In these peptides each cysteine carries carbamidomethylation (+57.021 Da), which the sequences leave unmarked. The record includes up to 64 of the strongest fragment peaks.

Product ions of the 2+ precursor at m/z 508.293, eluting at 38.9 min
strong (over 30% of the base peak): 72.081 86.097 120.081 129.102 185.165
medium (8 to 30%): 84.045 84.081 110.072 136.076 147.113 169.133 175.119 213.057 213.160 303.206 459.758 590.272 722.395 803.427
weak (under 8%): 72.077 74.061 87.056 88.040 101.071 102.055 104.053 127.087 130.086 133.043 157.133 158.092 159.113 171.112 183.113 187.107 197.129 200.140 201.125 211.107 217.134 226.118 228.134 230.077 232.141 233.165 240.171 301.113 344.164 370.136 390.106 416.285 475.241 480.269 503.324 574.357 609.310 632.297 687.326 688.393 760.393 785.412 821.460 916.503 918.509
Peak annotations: 147.113 y(1), 303.206 y(3), 416.285 y(4), 503.324 y(5), 574.357 y(6), 688.393 y(7), 803.427 y(8), 916.503 y(9), 213.160 b(2), 129.102 y(1)-18, 130.086 y(1)-17, 785.412 y(8)-18, 185.165 a(2), 171.112 int(IG), 183.113 int(SI-18), 201.125 int(SI), 230.077 int(DN), 301.113 int(DNA), 72.081 imm(V), 84.081 imm(K-17), 86.097 imm(L/I), 87.056 imm(N), 88.040 imm(D)
Match: VLDNASIGVK (99%)
Mods: none; Molecular formula: C44H78N12O15; Monoisotopic mass: 1014.5710 Da; Matched intensity: 58%; Bond coverage: 8 of 9; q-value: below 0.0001; Neutral mass: 1014.571 Da; Order taken from the database: G8-V9

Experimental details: This one is from Dreissena polymorpha. Cleaved with trypsin. Spectra from Q Exactive HF.